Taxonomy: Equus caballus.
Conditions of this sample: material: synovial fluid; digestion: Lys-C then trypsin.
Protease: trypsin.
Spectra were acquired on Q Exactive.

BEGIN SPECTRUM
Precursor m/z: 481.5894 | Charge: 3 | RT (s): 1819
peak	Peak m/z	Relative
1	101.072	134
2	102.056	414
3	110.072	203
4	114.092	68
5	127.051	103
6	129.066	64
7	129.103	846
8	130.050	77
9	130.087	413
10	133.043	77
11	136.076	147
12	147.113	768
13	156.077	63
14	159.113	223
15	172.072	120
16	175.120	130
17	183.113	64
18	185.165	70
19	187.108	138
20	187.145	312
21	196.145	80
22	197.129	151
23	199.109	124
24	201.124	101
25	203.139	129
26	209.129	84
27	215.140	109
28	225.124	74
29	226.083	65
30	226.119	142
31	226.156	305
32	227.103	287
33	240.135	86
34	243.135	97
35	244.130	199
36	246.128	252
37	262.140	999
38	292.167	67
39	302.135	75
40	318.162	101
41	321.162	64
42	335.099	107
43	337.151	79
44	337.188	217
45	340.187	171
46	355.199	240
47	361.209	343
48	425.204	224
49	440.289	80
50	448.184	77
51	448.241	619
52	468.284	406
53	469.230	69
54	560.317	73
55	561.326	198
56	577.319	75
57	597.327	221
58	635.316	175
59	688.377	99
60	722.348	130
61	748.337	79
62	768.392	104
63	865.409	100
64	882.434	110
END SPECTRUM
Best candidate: KPEIENGNLSVDK (prob. 0.99)
Calculated mass: 1441.7413 Da
Precursor error: +3.5 ppm
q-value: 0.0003
From protein: Sushi domain-containing protein (LOC106783161, F6YWC0)
Protein positions: 94-106
Protein's organism: Equus caballus
Measured neutral mass: 1441.746 Da
Peak assignments:
imm(E)	102.056
y1-H2O	129.103
y1-NH3	130.087
y1	147.113
int SV-CO	159.113
int NG	172.072
int LS-H2O	183.113
int SV	187.108
int PE-CO	199.109
int LS	201.124
b2-NH3	209.129
int EI-CO	215.140
int EI-H2O	225.124
b2	226.156
int PE	227.103
int EI	243.135
y2-H2O	244.130
y2	262.140
int SVD	302.135
b3-H2O	337.188
int PEI	340.187
b3	355.199
y3	361.209
a4	440.289
y4	448.241
b4	468.284
int PEIE	469.230
y5	561.326
b5	597.327
b7	768.392
b8-NH3	865.409
b8	882.434